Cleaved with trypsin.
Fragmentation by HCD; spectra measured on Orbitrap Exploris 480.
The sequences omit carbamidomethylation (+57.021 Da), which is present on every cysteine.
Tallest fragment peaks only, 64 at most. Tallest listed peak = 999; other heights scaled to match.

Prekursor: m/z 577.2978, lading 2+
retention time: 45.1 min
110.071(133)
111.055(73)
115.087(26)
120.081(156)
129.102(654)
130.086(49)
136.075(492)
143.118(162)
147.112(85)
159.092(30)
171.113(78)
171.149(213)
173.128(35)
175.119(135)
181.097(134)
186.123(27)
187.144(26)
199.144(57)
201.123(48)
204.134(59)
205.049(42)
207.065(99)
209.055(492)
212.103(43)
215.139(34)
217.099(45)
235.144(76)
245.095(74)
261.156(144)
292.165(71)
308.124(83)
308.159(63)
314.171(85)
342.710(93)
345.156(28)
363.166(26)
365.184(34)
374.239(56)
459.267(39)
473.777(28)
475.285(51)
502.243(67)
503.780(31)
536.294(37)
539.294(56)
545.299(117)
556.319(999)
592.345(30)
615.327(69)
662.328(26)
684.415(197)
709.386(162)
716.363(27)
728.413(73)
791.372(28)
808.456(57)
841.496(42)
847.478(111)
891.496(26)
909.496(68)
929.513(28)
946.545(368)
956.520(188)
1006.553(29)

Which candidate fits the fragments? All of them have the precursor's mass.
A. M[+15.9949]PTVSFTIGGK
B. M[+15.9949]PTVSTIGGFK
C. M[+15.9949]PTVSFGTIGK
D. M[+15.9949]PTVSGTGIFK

Option A: M[+15.9949]PTVSFTIGGK. In terms of matched b and y ions, the counts are 11 for A, 8 for B, 9 for C and 7 for D.

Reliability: very high
Peak labels: {"immonium F": 120.081, "y1-H2O": 129.102, "y1-NH3": 130.086, "y1": 147.112, "b2-CH4SO": 181.097, "y2-H2O": 186.123, "y2": 204.134, "a2": 217.099, "b2": 245.095, "y3": 261.156, "y4": 374.239, "y5": 475.285, "y10++": 503.780, "precursor-CH4SO++": 545.299, "y7": 709.386, "b7-CH4SO": 716.363, "y8": 808.456, "y9-H2O": 891.496, "y9": 909.496, "y10": 1006.553}
Probably mixed in: VVDLIIHMSK (2+), giving b2 199.144, b3 314.171, y3 365.184, y4 502.243, y5 615.327, y6 728.413, y7 841.496, y8 956.520